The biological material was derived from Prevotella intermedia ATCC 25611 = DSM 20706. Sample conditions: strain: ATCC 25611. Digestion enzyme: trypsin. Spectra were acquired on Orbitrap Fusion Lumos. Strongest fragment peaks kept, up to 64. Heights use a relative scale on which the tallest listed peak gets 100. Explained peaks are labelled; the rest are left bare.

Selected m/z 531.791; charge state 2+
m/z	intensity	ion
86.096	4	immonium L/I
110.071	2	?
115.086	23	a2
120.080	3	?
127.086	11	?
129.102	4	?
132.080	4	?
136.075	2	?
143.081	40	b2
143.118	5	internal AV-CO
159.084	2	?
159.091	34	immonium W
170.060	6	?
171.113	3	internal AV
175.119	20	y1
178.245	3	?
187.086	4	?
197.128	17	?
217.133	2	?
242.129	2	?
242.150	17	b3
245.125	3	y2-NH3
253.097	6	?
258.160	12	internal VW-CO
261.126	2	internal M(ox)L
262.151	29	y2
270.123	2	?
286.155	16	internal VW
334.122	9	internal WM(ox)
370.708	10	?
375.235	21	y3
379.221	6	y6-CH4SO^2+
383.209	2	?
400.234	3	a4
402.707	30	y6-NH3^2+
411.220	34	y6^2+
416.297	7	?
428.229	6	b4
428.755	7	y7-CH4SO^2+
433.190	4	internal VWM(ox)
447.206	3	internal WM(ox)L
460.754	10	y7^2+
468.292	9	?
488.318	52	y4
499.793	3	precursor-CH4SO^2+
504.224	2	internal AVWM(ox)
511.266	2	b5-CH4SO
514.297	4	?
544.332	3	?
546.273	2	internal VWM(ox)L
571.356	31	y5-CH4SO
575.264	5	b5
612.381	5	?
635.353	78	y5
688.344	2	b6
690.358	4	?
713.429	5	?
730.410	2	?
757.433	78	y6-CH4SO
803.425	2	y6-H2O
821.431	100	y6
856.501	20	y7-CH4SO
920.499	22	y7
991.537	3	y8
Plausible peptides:
* AAVWM(ox)LLSR | 0.99
Modifications: oxidation on M5; Calculated monoisotopic mass: 1061.5692 Da; Backbone bonds with an ion: 8 of 8; Order not fixed by the main ion series: none